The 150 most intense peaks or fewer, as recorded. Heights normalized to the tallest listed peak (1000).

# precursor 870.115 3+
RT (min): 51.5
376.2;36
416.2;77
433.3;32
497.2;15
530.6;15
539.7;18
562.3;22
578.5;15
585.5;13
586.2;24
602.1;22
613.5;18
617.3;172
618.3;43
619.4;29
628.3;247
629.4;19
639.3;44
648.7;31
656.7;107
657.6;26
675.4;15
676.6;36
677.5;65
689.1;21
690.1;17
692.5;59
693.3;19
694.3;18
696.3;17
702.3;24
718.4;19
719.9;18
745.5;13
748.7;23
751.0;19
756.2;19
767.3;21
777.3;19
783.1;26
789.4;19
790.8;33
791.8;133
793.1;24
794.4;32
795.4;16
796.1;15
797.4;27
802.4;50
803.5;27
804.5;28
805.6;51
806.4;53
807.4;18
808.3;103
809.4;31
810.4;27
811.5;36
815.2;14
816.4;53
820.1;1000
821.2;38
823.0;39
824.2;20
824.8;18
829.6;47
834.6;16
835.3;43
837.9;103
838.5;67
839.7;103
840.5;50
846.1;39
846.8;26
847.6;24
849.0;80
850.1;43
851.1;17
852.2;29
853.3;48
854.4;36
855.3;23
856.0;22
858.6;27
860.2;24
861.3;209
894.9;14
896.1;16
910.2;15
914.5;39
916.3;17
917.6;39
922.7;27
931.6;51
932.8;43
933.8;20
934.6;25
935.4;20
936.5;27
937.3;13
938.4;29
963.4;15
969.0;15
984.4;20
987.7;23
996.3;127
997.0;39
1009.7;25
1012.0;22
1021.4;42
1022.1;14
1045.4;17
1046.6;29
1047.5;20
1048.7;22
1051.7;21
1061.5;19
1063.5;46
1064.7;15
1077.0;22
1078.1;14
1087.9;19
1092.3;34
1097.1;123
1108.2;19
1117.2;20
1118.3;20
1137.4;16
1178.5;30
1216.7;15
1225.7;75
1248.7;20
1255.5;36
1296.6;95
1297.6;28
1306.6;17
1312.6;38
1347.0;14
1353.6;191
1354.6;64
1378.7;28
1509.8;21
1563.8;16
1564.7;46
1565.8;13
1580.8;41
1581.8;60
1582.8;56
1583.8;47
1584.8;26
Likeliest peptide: (+229.16)-GEP(+15.99)GPP(+15.99)GPAGFAGPP(+15.99)GADGQP(+15.99)GAK(+229.16)
Certainty: 65%
Runners-up: none found
Neutral mass: 2607.323 Da
Interpreted peaks:
mz,ion
376.2,y1
416.2,b2
586.2,b4
617.3,y4
618.3,y4 13C
628.3,y11^2+
656.7,y12^2+
794.4,y15^2+
802.4,y6
803.5,y6 13C
837.9,b17-18^2+ or b17-17^2+
853.3,b7
996.3,b20^2+
1012.0,y20^2+
1097.1,y22^2+
1255.5,y11
1296.6,b12
1297.6,b12 13C
1312.6,y12
1353.6,b13
1354.6,b13 13C

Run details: The sample analysed here came from Homo sapiens. Experimental condition: material: formalin-fixed paraffin-embedded tumour tissue; clinical group: soft tissue sarcoma; mixed: 10 sarcoma patient samples plus pooled reference; fraction: high-pH fraction 04. Digestion enzyme: trypsin. The fragmentation method was CID, and the measurements were made on Orbitrap Fusion Lumos. Fragment m/z values are accurate only to about 0.5.